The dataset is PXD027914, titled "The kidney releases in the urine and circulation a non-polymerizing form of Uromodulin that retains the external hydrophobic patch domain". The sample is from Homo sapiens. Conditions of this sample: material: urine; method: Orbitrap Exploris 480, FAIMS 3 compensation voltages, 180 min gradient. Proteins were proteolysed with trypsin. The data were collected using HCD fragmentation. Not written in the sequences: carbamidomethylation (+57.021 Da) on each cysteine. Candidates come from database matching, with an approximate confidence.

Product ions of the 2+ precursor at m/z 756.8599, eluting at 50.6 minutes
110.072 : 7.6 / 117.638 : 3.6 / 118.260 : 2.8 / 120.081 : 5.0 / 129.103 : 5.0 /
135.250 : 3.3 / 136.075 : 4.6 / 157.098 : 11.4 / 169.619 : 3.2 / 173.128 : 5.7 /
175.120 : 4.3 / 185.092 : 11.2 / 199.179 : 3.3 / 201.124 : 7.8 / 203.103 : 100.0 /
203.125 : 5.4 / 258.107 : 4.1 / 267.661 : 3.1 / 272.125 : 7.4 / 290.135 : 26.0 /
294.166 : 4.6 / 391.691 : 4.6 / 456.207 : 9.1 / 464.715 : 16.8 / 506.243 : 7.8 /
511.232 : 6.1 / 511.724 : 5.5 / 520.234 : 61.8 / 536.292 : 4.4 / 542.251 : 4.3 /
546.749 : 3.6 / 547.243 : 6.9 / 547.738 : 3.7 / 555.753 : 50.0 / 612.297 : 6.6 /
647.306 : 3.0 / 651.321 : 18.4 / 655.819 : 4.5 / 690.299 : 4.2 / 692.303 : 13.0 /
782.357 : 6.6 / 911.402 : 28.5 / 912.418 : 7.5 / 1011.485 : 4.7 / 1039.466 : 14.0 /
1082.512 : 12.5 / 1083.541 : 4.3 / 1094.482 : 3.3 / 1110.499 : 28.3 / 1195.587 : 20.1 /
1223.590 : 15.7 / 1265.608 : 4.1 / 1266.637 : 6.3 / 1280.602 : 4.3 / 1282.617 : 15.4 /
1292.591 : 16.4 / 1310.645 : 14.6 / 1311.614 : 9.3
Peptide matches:
1. HRLEDMEQALSPS: 99%
Modified residues: none
Elemental formula: C62H101N19O23S
Theoretical neutral mass: 1511.7038 Da
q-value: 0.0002
From protein: Plasma protease C1 inhibitor (SERPING1, P05155)
Species: Homo sapiens
Precursor neutral mass: 1511.705 Da
Peaks accounted for:
* 110.072 = imm H
* 173.128 = internal LS-28
* 185.092 = y2-18
* 201.124 = internal LS
* 203.103 = y2
* 258.107 = internal EQ
* 272.125 = y3-18
* 290.135 = y3
* 294.166 = b2
* 391.691 = b6^2
* 456.207 = b7^2
* 511.232 = b8-18^2
* 511.724 = b8-17^2
* 520.234 = b8^2
* 536.292 = b4
* 546.749 = b9-18^2
* 547.243 = b9-17^2
* 555.753 = b9^2
* 612.297 = b10^2
* 647.306 = b11-17^2
* 651.321 = b5
* 655.819 = b11^2
* 782.357 = b6
* 911.402 = b7
* 1039.466 = b8
* 1110.499 = b9
* 1195.587 = a10
* 1223.590 = b10
* 1292.591 = b11-18